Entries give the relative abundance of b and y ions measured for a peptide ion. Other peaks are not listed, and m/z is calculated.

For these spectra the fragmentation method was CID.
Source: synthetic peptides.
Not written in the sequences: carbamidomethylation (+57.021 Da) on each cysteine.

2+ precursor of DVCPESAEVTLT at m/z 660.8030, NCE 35
215.103 48 b2
233.150 36 y2
334.197 36 y3
375.133 131 b3
433.266 83 y4
472.186 36 b4
562.308 107 y5
601.229 999 b5
633.345 226 y6
688.261 71 b6
720.377 83 y7
759.298 155 b7
849.420 12 y8
888.340 202 b8
946.473 119 y9
987.409 238 b9
1088.456 143 b10
1106.503 24 y10
1201.541 48 b11

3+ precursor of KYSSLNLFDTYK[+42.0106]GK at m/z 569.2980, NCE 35
204.134 90 y2
269.155 10 y4(2+)
292.166 20 b2
319.679 60 y5(2+)
347.182 30 b6(2+)
374.240 190 y3
377.193 100 y6(2+)
379.198 20 b3
403.724 470 b7(2+)
450.727 390 y7(2+)
466.230 10 b4
477.258 709 b8(2+)
507.269 120 y8(2+)
534.772 360 b9(2+)
537.303 280 y4
579.314 50 b5
585.295 280 b10(2+)
638.351 260 y5
666.827 70 b11(2+)
693.357 320 b6
751.880 280 b12(2+)
753.378 999 y6
780.391 120 b13(2+)
789.396 50 y13(2+)
806.441 509 b7
900.446 300 y7
953.509 90 b8
1013.530 10 y8
1068.536 30 b9

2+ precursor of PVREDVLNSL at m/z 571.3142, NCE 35
197.128 20 b2
219.134 230 y2
299.153 10 b5(2+)
333.177 130 y3
348.687 30 b6(2+)
353.230 90 b3
405.229 50 b7(2+)
446.261 130 y4
462.251 549 b8(2+)
482.272 50 b4
505.767 999 b9(2+)
545.329 40 y5
597.299 140 b5
696.367 440 b6
809.452 769 b7
923.495 460 b8
945.500 60 y8
1010.527 40 b9

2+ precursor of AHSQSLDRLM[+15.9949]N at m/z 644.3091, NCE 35
209.103 330 b2
280.096 90 y2
296.135 80 b3
312.659 20 b6(2+)
393.180 50 y3
424.194 100 b4
504.765 100 b9(2+)
511.226 80 b5
549.281 140 y4
578.282 999 b10(2+)
608.791 160 y10(2+)
624.310 80 b6
664.308 170 y5
739.337 130 b7
777.392 70 y6
864.424 260 y7
895.438 130 b8
992.483 290 y8
1008.522 130 b9
1079.515 709 y9